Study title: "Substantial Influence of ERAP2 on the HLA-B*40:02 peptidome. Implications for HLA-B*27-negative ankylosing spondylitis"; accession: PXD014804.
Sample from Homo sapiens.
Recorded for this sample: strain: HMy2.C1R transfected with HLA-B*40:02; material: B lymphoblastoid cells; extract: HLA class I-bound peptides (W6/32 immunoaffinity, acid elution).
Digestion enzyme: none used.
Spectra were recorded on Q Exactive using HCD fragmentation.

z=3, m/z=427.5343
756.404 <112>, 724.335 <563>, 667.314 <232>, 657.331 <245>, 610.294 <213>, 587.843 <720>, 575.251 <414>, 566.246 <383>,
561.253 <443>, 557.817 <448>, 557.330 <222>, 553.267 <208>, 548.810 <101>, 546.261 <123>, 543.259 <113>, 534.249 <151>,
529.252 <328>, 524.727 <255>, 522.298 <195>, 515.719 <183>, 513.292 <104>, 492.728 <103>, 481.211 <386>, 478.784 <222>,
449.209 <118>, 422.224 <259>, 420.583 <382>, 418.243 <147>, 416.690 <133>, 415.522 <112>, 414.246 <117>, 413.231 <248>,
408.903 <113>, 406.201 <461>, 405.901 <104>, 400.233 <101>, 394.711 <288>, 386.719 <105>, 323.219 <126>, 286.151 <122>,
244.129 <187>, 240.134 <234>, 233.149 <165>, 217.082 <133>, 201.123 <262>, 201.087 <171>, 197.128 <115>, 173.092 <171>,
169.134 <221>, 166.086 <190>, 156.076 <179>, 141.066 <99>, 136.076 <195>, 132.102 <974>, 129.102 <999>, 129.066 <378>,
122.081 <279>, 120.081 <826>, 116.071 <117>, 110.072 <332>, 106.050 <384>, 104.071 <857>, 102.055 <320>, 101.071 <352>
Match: RERDQM[Oxidation]ESTL
Estimated confidence: secure, 99%
Not ruled out: -
PTMs: oxidation on M6 | Chemical formula: C49H85N17O21S | Calculated monoisotopic mass: 1279.5827 Da | Precursor error: -1.2 ppm | Backbone bonds with an ion: 5 of 9 | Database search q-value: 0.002 | Source protein: Uncharacterized protein KIAA2013 (KIAA2013, Q8IYS2) | Stretches of unproven order: R1-E2, R3-M6
Annotated peaks: 101.071 = immonium Q | 102.055 = immonium E | 132.102 = y1 | 233.149 = y2 | 286.151 = b2 | 406.201 = p-CH4SO^3+ | 416.690 = b6^2+ | 481.211 = b7^2+ | 515.719 = b8-H2O^2+ | 524.727 = b8^2+ | 566.246 = b9-H2O^2+ | 575.251 = b9^2+